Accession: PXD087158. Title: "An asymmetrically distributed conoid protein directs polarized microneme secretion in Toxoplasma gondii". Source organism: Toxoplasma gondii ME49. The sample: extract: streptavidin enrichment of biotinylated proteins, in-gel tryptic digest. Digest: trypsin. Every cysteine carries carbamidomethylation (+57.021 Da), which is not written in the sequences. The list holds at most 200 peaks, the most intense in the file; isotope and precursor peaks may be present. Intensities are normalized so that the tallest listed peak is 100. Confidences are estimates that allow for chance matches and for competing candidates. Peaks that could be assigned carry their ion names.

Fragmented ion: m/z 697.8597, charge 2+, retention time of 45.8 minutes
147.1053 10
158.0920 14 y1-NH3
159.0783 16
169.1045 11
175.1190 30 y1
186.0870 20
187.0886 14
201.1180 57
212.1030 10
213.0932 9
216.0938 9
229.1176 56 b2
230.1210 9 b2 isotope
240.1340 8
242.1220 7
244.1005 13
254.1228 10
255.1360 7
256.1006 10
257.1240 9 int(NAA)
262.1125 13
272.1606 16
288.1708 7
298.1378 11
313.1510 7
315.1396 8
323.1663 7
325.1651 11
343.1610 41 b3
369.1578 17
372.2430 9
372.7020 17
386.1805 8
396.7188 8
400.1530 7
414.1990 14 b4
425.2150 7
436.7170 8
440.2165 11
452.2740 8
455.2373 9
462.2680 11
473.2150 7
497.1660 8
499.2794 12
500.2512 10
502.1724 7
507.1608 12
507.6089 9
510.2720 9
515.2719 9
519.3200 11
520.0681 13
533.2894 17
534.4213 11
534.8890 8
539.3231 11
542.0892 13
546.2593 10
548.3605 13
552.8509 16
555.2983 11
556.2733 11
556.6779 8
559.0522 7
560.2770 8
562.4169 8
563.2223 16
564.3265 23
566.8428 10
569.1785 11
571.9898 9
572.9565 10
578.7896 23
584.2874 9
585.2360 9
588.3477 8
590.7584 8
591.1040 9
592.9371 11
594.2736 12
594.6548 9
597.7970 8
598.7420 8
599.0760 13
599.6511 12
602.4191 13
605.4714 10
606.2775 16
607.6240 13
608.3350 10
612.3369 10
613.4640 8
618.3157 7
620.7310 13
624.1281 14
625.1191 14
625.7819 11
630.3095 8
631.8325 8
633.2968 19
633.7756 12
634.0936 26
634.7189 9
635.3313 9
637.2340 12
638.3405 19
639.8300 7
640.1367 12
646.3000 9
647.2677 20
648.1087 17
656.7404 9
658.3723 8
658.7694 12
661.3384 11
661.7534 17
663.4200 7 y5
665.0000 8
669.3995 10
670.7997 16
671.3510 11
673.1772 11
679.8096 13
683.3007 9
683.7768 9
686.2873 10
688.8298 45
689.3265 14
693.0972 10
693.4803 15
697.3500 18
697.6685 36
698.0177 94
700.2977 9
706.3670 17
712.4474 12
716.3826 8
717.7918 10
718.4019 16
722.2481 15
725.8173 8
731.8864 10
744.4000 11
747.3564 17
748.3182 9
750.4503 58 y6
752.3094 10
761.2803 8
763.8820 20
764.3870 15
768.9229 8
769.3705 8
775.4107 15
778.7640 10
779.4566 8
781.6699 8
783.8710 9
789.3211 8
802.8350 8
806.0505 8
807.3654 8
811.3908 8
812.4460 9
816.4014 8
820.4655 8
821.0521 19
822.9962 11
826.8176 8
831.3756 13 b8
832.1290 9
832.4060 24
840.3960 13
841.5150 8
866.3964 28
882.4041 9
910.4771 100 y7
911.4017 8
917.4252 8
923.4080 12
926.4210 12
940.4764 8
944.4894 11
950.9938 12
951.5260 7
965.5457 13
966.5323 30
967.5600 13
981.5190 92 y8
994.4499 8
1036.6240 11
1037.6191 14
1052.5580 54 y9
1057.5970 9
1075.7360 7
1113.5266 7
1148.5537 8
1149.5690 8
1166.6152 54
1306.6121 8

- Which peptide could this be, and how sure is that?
  VENAACSVYLLR (0.99)

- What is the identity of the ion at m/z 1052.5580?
  What appears at m/z 1052.5580 is y9, namely the last 9 residues (AACSVYLLR), charge 1+.